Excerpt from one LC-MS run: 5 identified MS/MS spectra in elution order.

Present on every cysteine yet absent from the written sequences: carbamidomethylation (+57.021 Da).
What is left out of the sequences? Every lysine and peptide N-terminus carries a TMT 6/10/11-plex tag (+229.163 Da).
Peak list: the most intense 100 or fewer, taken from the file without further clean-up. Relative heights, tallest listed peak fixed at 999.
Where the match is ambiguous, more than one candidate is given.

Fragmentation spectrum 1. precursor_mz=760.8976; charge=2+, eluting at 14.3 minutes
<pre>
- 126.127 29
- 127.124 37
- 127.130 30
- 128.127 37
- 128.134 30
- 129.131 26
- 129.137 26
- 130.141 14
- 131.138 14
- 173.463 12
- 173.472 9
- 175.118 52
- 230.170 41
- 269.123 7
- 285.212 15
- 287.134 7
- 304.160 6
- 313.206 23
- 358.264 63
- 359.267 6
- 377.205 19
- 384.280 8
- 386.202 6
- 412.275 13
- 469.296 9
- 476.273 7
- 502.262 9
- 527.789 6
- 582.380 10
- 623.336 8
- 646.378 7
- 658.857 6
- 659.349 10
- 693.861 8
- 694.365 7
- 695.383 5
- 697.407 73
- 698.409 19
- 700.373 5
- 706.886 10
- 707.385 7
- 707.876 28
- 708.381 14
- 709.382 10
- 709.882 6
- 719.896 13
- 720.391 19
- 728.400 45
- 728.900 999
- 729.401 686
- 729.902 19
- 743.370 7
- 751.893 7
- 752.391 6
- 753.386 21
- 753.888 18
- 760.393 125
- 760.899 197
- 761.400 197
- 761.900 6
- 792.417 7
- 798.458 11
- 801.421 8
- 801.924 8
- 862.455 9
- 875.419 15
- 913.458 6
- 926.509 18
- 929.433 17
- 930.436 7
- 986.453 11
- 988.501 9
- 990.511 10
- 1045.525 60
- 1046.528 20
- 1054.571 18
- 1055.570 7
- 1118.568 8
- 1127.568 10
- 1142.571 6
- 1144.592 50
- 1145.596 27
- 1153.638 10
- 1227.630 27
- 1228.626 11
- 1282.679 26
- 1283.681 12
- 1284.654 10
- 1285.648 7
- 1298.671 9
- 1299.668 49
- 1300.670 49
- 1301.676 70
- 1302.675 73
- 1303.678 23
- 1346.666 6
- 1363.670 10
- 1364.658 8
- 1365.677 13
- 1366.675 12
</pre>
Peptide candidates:
  M(+15.99)VGLDTQQVER, fairly confident
Assigned peaks:
- 175.12: y1
- 304.16: y2
- 659.35: y5
- 875.42: y7
- 988.50: y8
- 1045.53: y9
- 1144.59: y10
- 377.21: b1
- 476.27: b2
- 646.38: b4
- 862.46: b6
- 990.51: b7
- 1118.57: b8
- 287.13: y2-NH3
- 386.20: y3-NH3
- 743.37: y6-NH3
- 1127.57: y10-NH3
- 412.28: b2-CH4SO
- 469.30: b3-CH4SO
- 582.38: b4-CH4SO
- 697.41: b5-CH4SO
- 798.46: b6-CH4SO
- 926.51: b7-CH4SO
- 1054.57: b8-CH4SO
- 1153.64: b9-CH4SO
- 1282.68: b10-CH4SO
- 728.90: p-CH4SO 2+
- 751.89: p-H2O 2+
- 760.90: p 2+
- 230.17: cleaved tag
- 126.13: tag reporter
- 127.12: tag reporter
- 127.13: tag reporter
- 128.13: tag reporter
- 128.13: tag reporter
- 129.13: tag reporter
- 129.14: tag reporter
- 130.14: tag reporter
- 131.14: tag reporter
- 698.41: b5-CH4SO isotope
- 729.40: p-CH4SO 2+ isotope
- 729.90: p-CH4SO 2+ 2nd isotope
- 752.39: p-H2O 2+ isotope
- 761.40: p 2+ isotope
- 761.90: p 2+ 2nd isotope
- 1046.53: y9 isotope
- 1055.57: b8-CH4SO isotope
- 1145.60: y10 isotope
- 1283.68: b10-CH4SO isotope

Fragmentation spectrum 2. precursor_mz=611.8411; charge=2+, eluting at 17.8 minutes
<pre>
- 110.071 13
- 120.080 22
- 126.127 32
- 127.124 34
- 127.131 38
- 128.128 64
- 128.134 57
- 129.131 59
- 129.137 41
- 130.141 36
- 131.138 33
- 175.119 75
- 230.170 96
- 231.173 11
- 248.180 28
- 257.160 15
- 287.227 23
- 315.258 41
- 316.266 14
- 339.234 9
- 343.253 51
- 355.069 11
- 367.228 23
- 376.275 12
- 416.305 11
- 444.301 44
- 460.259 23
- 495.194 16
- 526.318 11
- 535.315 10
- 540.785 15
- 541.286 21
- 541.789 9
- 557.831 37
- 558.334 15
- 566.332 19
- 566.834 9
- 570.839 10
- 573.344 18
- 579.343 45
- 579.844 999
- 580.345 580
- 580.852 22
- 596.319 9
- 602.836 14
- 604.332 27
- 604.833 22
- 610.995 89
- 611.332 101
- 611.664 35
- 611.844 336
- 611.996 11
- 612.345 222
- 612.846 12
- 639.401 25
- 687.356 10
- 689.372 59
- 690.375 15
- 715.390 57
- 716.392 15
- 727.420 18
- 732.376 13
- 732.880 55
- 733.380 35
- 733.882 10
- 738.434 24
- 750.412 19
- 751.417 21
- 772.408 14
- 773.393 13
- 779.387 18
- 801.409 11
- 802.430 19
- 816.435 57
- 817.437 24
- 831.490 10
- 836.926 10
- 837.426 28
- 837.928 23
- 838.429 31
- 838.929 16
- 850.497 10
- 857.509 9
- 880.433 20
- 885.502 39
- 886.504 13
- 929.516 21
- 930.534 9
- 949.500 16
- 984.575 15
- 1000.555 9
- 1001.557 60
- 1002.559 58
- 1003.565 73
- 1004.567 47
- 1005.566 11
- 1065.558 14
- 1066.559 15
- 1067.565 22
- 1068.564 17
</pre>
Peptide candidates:
  ITPM(+15.99)GGFVR, fairly confident
Assigned peaks:
- 175.12: y1
- 779.39: y7
- 880.43: y8
- 343.25: b1
- 444.30: b2
- 802.43: b6
- 949.50: b7
- 257.16: y2-NH3
- 715.39: y7-CH4SO
- 816.44: y8-CH4SO
- 738.43: b6-CH4SO
- 885.50: b7-CH4SO
- 984.58: b8-CH4SO
- 315.26: a1
- 416.31: a2
- 579.84: p-CH4SO 2+
- 602.84: p-H2O 2+
- 611.84: p 2+
- 120.08: immonium F
- 230.17: cleaved tag
- 126.13: tag reporter
- 127.12: tag reporter
- 127.13: tag reporter
- 128.13: tag reporter
- 128.13: tag reporter
- 129.13: tag reporter
- 129.14: tag reporter
- 130.14: tag reporter
- 131.14: tag reporter
- 231.17: cleaved tag isotope
- 580.35: p-CH4SO 2+ isotope
- 580.85: p-CH4SO 2+ 2nd isotope
- 612.35: p 2+ isotope
- 612.85: p 2+ 2nd isotope
- 716.39: y7-CH4SO isotope
- 817.44: y8-CH4SO isotope
- 886.50: b7-CH4SO isotope

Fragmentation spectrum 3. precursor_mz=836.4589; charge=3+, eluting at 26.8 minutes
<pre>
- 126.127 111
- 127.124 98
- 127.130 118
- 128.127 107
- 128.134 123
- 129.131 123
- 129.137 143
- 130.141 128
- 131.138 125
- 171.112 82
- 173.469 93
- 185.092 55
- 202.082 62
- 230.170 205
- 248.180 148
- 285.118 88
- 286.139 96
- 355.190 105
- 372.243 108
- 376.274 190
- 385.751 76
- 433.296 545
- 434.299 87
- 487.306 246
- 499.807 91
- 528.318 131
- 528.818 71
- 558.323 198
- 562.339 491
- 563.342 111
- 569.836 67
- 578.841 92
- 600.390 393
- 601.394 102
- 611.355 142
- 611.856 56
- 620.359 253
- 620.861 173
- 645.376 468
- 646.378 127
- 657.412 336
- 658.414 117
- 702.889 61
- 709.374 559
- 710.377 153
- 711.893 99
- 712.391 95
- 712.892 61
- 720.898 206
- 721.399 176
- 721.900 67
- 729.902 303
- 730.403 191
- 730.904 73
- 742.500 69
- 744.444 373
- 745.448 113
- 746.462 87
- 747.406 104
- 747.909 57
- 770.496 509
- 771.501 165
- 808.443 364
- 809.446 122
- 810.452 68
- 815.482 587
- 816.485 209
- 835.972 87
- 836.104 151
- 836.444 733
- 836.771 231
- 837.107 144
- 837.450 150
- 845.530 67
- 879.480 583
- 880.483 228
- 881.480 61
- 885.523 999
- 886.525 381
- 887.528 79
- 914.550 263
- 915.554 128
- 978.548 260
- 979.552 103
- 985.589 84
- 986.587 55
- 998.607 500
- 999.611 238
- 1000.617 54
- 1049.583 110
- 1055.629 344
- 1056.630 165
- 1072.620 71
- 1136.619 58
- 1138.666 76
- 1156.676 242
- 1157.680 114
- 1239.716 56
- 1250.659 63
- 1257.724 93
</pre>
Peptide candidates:
  GTVIGIDLGTTNSAVAVM(+15.99)EGK, confident
Assigned peaks:
- 376.27: y1
- 433.30: y2
- 562.34: y3
- 709.37: y4
- 355.19: y4 2+
- 808.44: y5
- 879.48: y6
- 978.55: y7
- 1049.58: y8
- 1136.62: y9
- 1250.66: y10
- 487.31: b3
- 600.39: b4
- 657.41: b5
- 770.50: b6
- 885.52: b7
- 998.61: b8
- 1055.63: b9
- 1156.68: b10
- 1257.72: b11
- 645.38: y4-CH4SO
- 744.44: y5-CH4SO
- 815.48: y6-CH4SO
- 914.55: y7-CH4SO
- 985.59: y8-CH4SO
- 1072.62: y9-CH4SO
- 1138.67: b10-H2O
- 1239.72: b11-H2O
- 742.50: a6
- 171.11: int IG
- 202.08: int NS
- 286.14: int GID
- 230.17: cleaved tag
- 126.13: tag reporter
- 127.12: tag reporter
- 127.13: tag reporter
- 128.13: tag reporter
- 128.13: tag reporter
- 129.13: tag reporter
- 129.14: tag reporter
- 130.14: tag reporter
- 131.14: tag reporter
- 434.30: y2 isotope
- 563.34: y3 isotope
- 601.39: b4 isotope
- 646.38: y4-CH4SO isotope
- 658.41: b5 isotope
- 710.38: y4 isotope
- 745.45: y5-CH4SO isotope
- 771.50: b6 isotope
- 809.45: y5 isotope
- 810.45: y5 2nd isotope
- 816.49: y6-CH4SO isotope
- 880.48: y6 isotope
- 881.48: y6 2nd isotope
- 886.53: b7 isotope
- 887.53: b7 2nd isotope
- 915.55: y7-CH4SO isotope
- 979.55: y7 isotope
- 986.59: y8-CH4SO isotope
- 999.61: b8 isotope
- 1000.62: b8 2nd isotope
- 1056.63: b9 isotope
- 1157.68: b10 isotope

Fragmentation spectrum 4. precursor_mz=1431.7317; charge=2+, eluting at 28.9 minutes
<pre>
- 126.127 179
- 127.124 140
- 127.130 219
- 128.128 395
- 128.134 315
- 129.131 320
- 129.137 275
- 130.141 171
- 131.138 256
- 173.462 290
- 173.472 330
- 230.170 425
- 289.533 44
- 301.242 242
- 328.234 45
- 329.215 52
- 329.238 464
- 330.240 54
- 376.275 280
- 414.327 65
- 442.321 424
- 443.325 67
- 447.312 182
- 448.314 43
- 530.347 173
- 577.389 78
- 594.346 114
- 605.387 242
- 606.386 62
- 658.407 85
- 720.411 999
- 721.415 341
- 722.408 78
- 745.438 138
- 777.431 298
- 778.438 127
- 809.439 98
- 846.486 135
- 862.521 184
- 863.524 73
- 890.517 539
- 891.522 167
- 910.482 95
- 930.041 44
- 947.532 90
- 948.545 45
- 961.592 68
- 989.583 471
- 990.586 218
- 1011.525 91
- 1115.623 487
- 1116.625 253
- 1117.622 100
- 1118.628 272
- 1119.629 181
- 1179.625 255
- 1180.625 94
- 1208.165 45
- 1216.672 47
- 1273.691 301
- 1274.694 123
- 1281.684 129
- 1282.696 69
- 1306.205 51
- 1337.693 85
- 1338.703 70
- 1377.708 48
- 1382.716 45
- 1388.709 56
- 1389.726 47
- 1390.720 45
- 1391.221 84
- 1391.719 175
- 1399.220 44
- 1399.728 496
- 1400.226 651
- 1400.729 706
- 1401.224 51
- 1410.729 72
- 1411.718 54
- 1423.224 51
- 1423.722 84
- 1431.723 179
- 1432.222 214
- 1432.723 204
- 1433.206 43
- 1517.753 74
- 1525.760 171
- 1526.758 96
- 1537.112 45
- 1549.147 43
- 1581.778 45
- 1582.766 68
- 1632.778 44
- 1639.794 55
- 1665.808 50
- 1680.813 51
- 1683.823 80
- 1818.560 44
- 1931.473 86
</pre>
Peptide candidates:
  VLYDGLVEYEDGTPATTSQM(+15.99)AK, confident
Assigned peaks:
- 376.28: y1
- 447.31: y2
- 594.35: y3
- 722.41: y4
- 809.44: y5
- 910.48: y6
- 1011.53: y7
- 1179.63: y9
- 1337.69: y11
- 1581.78: y13
- 329.24: b1
- 442.32: b2
- 605.39: b3
- 720.41: b4
- 777.43: b5
- 890.52: b6
- 989.58: b7
- 1118.63: b8
- 1281.68: b9
- 1410.73: b10
- 1525.76: b11
- 1582.77: b12
- 1683.82: b13
- 530.35: y3-CH4SO
- 658.41: y4-CH4SO
- 745.44: y5-CH4SO
- 846.49: y6-CH4SO
- 947.53: y7-CH4SO
- 1115.62: y9-CH4SO
- 1216.67: y10-CH4SO
- 1273.69: y11-CH4SO
- 1388.71: y12-CH4SO
- 1517.75: y13-CH4SO
- 1680.81: y14-CH4SO
- 1665.81: b13-H2O
- 301.24: a1
- 414.33: a2
- 577.39: a3
- 862.52: a6
- 961.59: a7
- 1399.73: p-CH4SO 2+
- 1431.72: p 2+
- 230.17: cleaved tag
- 126.13: tag reporter
- 127.12: tag reporter
- 127.13: tag reporter
- 128.13: tag reporter
- 128.13: tag reporter
- 129.13: tag reporter
- 129.14: tag reporter
- 130.14: tag reporter
- 131.14: tag reporter
- 330.24: b1 isotope
- 443.33: b2 isotope
- 448.31: y2 isotope
- 606.39: b3 isotope
- 721.42: b4 isotope
- 778.44: b5 isotope
- 863.52: a6 isotope
- 891.52: b6 isotope
- 990.59: b7 isotope
- 1116.63: y9-CH4SO isotope
- 1117.62: y9-CH4SO 2nd isotope
- 1119.63: b8 isotope
- 1180.63: y9 isotope
- 1274.69: y11-CH4SO isotope
- 1282.70: b9 isotope
- 1338.70: y11 isotope
- 1400.23: p-CH4SO 2+ isotope
- 1400.73: p-CH4SO 2+ 2nd isotope
- 1401.22: p-CH4SO 2+ 3rd isotope
- 1432.22: p 2+ isotope
- 1432.72: p 2+ 2nd isotope
- 1526.76: b11 isotope

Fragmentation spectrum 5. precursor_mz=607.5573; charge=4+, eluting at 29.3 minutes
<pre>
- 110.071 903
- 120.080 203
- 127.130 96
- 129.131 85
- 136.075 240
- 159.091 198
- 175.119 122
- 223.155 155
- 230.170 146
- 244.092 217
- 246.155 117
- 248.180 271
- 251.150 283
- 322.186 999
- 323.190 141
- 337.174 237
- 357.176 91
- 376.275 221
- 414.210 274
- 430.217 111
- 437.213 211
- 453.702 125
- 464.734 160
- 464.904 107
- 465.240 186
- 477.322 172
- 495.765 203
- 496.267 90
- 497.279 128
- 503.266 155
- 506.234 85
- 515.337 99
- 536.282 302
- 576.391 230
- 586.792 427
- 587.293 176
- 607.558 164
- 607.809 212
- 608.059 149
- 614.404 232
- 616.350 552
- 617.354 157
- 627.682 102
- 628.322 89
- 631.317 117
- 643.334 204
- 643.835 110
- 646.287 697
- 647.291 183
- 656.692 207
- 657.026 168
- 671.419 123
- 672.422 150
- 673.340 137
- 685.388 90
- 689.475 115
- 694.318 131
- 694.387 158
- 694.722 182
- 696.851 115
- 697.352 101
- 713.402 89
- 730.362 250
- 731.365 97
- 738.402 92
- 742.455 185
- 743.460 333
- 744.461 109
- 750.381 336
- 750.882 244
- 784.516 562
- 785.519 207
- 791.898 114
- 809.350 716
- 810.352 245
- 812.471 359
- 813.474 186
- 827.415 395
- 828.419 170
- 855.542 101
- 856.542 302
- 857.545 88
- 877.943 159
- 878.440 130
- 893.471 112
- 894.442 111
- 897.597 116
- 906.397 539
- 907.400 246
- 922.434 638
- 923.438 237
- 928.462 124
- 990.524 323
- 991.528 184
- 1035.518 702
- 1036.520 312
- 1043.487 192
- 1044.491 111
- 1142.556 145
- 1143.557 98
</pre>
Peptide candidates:
  DGEDYLLHLVDTPGHVDFR, confident
Assigned peaks:
- 175.12: y1
- 322.19: y2
- 437.21: y3
- 536.28: y4
- 673.34: y5
- 337.17: y5 2+
- 730.36: y6
- 827.42: y7
- 414.21: y7 2+
- 928.46: y8
- 464.73: y8 2+
- 1043.49: y9
- 1142.56: y10
- 628.32: y11 2+
- 696.85: y12 2+
- 464.90: y12 3+
- 646.29: b4
- 809.35: b5
- 922.43: b6
- 1035.52: b7
- 586.79: b8 2+
- 643.33: b9 2+
- 750.38: b11 2+
- 877.94: b14 2+
- 631.32: b15 3+
- 791.90: b12-H2O 2+
- 503.27: a3
- 894.44: a6
- 607.56: p 4+
- 223.16: int LH-CO
- 251.15: int LH
- 506.23: int PGHVD
- 110.07: immonium H
- 120.08: immonium F
- 136.08: immonium Y
- 230.17: cleaved tag
- 127.13: tag reporter
- 129.13: tag reporter
- 323.19: y2 isotope
- 465.24: y8 2+ isotope
- 587.29: b8 2+ isotope
- 607.81: p 4+ isotope
- 608.06: p 4+ 2nd isotope
- 643.84: b9 2+ isotope
- 647.29: b4 isotope
- 697.35: y12 2+ isotope
- 731.37: y6 isotope
- 750.88: b11 2+ isotope
- 810.35: b5 isotope
- 828.42: y7 isotope
- 878.44: b14 2+ isotope
- 923.44: b6 isotope
- 1036.52: b7 isotope
- 1044.49: y9 isotope
- 1143.56: y10 isotope

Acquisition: Origin (species): Thermochaetoides thermophila. Sample conditions: strain: CGMCC 3.17990; material: mycelium; medium: CCM medium; time: 3 days growth; temperature: 30, 50 and 55 °C mixed in one TMT set; fraction: 9. Digestion of the proteins employed trypsin. Tandem mass spectra were obtained on Q Exactive Plus by means of HCD fragmentation.